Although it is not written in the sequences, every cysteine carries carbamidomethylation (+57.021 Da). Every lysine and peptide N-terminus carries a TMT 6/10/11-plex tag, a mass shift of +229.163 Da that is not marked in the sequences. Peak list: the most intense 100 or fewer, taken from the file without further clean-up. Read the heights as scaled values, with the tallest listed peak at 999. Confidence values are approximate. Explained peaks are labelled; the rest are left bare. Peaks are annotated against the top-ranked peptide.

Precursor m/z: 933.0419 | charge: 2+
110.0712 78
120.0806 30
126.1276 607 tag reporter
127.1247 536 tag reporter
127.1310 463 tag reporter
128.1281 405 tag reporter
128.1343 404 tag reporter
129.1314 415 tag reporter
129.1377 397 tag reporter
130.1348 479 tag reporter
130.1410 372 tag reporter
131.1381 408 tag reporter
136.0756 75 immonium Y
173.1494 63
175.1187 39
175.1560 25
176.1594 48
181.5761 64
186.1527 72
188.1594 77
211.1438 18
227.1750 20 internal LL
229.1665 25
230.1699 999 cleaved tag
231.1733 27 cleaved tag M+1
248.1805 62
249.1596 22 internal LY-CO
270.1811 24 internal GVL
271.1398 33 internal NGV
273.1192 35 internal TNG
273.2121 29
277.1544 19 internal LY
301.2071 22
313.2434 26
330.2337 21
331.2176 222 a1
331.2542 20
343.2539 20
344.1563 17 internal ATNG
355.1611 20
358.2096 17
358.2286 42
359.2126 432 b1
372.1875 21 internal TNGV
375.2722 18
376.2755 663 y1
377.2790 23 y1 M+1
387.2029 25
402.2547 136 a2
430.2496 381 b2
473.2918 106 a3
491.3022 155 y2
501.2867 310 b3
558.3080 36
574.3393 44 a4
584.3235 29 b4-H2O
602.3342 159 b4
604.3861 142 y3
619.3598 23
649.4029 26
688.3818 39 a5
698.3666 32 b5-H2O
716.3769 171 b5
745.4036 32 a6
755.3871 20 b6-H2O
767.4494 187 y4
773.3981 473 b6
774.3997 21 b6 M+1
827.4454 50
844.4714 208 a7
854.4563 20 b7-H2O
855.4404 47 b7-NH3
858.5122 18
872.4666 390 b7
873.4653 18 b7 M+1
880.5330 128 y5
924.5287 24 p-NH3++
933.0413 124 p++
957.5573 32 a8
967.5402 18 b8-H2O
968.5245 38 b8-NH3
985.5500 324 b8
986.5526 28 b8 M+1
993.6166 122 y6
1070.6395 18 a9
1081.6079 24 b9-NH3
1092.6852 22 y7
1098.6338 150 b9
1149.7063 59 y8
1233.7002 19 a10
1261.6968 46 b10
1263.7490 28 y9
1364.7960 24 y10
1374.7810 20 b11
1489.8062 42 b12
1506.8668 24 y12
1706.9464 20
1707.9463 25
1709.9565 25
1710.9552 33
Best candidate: EAATNGVLLYLDK
Reliability: 99%
Mods: only the fixed ones
Elemental formula: C79[13C]8H143N17[15N]2O25
Calculated monoisotopic mass: 1864.0712 Da
Precursor mass error: -1.0 ppm
Share of listed intensity explained: 91%
Protein match: Cerebellin-4 (Cbln4, Q8BME9)
Position in protein: 156-168
Precursor neutral mass: 1864.069 Da

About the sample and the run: The sample derives from Mus musculus. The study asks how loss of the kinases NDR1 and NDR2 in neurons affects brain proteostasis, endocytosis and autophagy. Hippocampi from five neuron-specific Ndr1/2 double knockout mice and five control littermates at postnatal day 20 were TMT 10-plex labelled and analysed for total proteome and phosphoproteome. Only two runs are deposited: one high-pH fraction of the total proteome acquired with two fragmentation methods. Sample details: strain: C57BL/6J background; material: hippocampus; time: postnatal day 20; extract: total proteome (phospho-enrichment flow-through), high-pH reversed-phase fraction; tmt mix: 5 control and 5 Ndr1/2 double knockout hippocampi; fraction: high-pH fraction 4. Proteins were digested with trypsin. Spectra from Orbitrap Eclipse, fragmentation method HCD.